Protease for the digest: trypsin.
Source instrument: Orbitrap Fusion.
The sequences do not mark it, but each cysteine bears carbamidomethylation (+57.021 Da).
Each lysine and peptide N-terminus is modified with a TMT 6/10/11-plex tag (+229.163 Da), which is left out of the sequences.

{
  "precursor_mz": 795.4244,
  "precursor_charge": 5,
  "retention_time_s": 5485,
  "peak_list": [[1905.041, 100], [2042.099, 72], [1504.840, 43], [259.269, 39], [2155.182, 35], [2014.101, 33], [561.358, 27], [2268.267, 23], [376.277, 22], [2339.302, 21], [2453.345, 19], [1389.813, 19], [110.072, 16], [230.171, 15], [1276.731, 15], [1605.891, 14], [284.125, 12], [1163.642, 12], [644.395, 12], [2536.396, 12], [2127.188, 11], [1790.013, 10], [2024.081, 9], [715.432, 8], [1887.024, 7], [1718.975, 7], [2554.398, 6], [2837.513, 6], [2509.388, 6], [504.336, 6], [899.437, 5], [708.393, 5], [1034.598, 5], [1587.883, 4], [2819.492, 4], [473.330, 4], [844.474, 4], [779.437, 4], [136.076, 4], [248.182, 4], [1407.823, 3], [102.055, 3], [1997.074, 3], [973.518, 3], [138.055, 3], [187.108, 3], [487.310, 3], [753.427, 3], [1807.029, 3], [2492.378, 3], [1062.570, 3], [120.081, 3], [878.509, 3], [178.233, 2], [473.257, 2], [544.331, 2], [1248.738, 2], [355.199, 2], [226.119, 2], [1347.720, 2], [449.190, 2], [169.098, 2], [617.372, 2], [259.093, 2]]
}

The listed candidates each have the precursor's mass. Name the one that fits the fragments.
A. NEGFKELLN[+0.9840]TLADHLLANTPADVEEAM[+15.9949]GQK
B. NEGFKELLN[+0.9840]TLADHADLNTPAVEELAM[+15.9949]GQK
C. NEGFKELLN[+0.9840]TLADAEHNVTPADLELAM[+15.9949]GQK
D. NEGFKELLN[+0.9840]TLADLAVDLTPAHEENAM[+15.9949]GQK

The answer is A, NEGFKELLN[+0.9840]TLADHLLANTPADVEEAM[+15.9949]GQK.

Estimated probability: 0.99
Peak annotations: 102.06 = imm E, 110.07 = imm H, 120.08 = imm F, 169.10 = internal PA, 230.17 = whole tag, 259.09 = internal EE, 284.13 = internal PAD, 376.28 = y1, 473.26 = b2, 487.31 = y2-NH3, 504.34 = y2, 544.33 = y3-NH3, 561.36 = y3, 644.40 = y4-CH4SO, 708.39 = y4, 715.43 = y5-CH4SO, 779.44 = y5, 844.47 = y6-CH4SO, 973.52 = y7-CH4SO, 1034.60 = b5, 1163.64 = b6, 1248.74 = a7, 1276.73 = b7, 1389.81 = b8, 1504.84 = b9, 1587.88 = b10-H2O, 1605.89 = b10, 1718.98 = b11, 1790.01 = b12, 1887.02 = b13-H2O, 1905.04 = b13, 2014.10 = a14, 2024.08 = b14-H2O, 2042.10 = b14, 2127.19 = a15, 2155.18 = b15, 2268.27 = b16, 2339.30 = b17, 2453.35 = b18, 2536.40 = b19-H2O, 2554.40 = b19, 2819.49 = b22-H2O, 2837.51 = b22